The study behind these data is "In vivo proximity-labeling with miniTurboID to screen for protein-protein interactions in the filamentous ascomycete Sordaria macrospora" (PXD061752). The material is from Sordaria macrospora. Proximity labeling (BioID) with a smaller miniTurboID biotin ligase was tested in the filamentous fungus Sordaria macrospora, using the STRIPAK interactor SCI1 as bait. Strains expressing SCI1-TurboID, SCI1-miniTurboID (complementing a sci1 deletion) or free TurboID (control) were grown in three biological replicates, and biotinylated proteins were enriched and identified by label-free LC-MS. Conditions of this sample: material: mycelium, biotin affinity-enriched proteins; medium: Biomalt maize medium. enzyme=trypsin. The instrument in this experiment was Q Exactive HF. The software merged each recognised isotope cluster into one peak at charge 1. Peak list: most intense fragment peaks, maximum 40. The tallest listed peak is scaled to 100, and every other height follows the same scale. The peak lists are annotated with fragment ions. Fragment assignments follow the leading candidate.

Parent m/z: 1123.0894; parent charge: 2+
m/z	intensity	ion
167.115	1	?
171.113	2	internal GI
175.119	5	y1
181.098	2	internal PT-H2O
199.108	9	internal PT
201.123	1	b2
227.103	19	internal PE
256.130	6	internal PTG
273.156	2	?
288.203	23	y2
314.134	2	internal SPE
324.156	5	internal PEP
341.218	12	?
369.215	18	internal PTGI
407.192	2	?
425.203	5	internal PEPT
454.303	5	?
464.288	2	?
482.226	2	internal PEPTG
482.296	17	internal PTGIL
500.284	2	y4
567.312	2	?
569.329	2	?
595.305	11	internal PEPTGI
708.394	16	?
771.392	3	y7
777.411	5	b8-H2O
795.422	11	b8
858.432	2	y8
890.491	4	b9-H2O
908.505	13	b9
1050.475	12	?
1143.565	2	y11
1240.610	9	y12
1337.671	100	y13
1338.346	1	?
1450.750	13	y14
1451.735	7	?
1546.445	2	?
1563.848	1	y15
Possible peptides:
* LSPEPTGILPPPTSSPSSPDIR: almost certain, 99%
Mods: none | Formula: C99H161N25O34 | Theoretical neutral mass: 2244.1638 Da | Matched intensity: 81% | Backbone bonds with an ion: 11 of 21